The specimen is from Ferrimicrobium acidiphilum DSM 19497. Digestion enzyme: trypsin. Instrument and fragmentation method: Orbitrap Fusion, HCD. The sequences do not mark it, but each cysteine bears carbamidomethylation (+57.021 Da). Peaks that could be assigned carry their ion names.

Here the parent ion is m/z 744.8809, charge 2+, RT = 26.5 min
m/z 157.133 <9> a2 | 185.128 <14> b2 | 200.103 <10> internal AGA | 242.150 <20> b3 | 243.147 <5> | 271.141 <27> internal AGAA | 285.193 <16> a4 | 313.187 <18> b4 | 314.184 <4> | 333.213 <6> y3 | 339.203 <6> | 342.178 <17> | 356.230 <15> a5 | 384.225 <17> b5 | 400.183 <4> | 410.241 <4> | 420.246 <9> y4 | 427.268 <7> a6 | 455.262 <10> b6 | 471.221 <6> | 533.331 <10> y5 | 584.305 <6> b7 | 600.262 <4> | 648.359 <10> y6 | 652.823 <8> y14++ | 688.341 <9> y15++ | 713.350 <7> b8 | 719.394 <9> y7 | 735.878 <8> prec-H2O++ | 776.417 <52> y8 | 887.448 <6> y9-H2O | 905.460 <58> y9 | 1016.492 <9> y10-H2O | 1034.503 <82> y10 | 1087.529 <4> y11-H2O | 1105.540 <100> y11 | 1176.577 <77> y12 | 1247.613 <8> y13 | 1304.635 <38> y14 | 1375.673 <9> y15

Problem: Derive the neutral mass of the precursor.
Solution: The calculation (m/z − 1.00728) × 2 returns 1487.747 Da.

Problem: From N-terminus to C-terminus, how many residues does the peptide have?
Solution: The peptide is 16 residues long.

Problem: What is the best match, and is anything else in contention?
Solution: {"IAGAAAEEGADLSSVK": "high, 99%"}

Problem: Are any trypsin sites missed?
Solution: No site was missed.

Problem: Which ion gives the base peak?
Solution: The ion observed at m/z 1105.540 is y11. It represents the last 11 residues (AEEGADLSSVK), charge 1+.

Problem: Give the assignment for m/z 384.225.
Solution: m/z 384.225 is assigned as b5, that is, the first 5 residues (IAGAA), charge 1+.